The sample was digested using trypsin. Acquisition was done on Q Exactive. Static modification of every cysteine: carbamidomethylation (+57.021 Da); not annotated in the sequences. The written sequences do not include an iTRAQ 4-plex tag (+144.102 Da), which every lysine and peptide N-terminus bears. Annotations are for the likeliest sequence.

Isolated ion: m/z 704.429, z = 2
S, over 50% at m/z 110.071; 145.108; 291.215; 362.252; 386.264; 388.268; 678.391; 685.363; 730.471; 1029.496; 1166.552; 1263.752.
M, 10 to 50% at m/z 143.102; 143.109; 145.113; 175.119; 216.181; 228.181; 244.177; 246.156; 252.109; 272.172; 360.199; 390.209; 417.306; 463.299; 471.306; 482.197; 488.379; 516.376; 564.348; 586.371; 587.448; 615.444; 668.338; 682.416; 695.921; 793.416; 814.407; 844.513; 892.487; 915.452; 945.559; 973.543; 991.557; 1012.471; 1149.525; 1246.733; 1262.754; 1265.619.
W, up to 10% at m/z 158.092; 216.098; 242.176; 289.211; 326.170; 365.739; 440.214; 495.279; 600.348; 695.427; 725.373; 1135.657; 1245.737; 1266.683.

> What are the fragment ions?
- 145.11: whole tag
- 291.22: y1+
- 362.25: y2+
- 365.74: b4++
- 417.31: b1+
- 463.30: y3+
- 488.38: a2+
- 516.38: b2+
- 564.35: y4+
- 587.45: a3+
- 615.44: b3+
- 678.39: y5+
- 695.43: precursor-H2O++
- 695.92: precursor-NH3++
- 730.47: b4+
- 793.42: y6+
- 844.51: b5+
- 892.49: y7+
- 945.56: b6+
- 973.54: y8-H2O+
- 991.56: y8+

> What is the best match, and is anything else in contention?
KVVDNTTAK (near certain)

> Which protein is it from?
Ras-related protein Rab-1B (Rab1b, Q9D1G1), residues 129 to 137.

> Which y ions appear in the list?
y1, y2, y3, y4, y5, y6, y7 and y8.

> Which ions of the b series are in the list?
b1, b2, b3, b4, b5 and b6.

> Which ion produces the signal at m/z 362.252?
At m/z 362.252: y2+, corresponding to the last 2 residues (AK), charge 1+.